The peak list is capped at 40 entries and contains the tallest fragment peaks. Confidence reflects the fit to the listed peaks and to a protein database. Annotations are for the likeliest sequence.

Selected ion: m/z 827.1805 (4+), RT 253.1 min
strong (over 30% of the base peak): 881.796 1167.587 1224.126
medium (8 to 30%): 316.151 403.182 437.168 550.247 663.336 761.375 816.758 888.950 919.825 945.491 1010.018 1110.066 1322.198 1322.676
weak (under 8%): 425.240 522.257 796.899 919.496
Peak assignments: y13^2 at 761.375 | y14^2 +A at 796.899 | y16^2 +AL at 888.950 | y17^2 +L at 945.491 | y18^2 +E at 1010.018 | y20^2 +SL at 1110.066 | y21^2 +D at 1167.587 | y22^2 +I at 1224.126 | y24^2 +PV at 1322.198 | y24^3 at 881.796 | y25^3 +L at 919.496 | b4 at 437.168 | b5 +L at 550.247 | b6 +L at 663.336 | a5 at 522.257 | internal-SDL at 316.151 | internal-SSDL at 403.182 | internal-PVID at 425.240 | y25^3+i at 919.825
Proposed sequence: FSSDLLPVIDSLELALAHSSADDEHVKQIR
Assignment confidence: 0.90
Calculated monoisotopic mass: 3304.6939 Da
Precursor error: -0.3 ppm
Explained intensity: 91%
Bond coverage: 11 of 29
Protein match: Protein GrpE (grpE, Q88DU1)
Species: Pseudomonas putida

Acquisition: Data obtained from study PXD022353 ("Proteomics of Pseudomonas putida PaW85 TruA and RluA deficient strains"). The sample is from Pseudomonas putida KT2440. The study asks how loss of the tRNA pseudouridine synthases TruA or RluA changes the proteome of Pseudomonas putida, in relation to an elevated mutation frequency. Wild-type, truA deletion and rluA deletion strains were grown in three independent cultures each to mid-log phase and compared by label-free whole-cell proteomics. Recorded for this sample: strain: PaW85 (KT2440 isogenic); material: whole cells; genotype: truA deletion; medium: M9 glucose + casamino acids; time: mid-log phase. The digest was prepared with trypsin. Instrument = LTQ Orbitrap XL.